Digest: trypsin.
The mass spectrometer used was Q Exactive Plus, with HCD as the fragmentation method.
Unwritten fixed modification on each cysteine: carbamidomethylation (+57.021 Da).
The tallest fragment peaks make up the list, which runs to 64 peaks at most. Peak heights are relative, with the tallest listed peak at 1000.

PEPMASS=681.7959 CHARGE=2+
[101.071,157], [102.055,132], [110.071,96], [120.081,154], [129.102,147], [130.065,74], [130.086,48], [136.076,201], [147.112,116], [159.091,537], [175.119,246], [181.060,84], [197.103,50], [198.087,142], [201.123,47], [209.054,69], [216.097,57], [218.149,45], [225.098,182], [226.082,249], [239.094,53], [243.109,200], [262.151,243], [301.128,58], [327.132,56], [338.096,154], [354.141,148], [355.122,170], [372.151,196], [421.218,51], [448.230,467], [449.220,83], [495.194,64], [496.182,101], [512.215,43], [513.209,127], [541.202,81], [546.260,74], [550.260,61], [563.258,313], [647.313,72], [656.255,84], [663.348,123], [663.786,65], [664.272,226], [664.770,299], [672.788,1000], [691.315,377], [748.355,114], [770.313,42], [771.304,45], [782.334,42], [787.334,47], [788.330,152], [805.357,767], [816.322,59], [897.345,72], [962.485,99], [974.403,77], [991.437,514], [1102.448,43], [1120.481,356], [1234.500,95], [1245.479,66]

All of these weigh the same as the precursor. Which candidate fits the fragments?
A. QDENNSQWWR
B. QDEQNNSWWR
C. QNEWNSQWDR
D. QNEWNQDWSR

D, i.e. QNEWNQDWSR. b and y ions matched to peaks: 3 for A, 4 for B, 8 for C and 10 for D.

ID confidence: 99%
Identified fragments:
175.119	y1
262.151	y2
448.230	y3
563.258	y4
691.315	y5
805.357	y6
991.437	y7
1120.481	y8
243.109	b2
372.151	b3
788.330	y6-NH3
974.403	y7-NH3
225.098	b2-H2O
226.082	b2-NH3
354.141	b3-H2O
355.122	b3-NH3
541.202	b4-NH3
897.345	b7-H2O
101.071	a1
672.788	prec-H2O 2+
301.128	int WN
102.055	E immonium
159.091	W immonium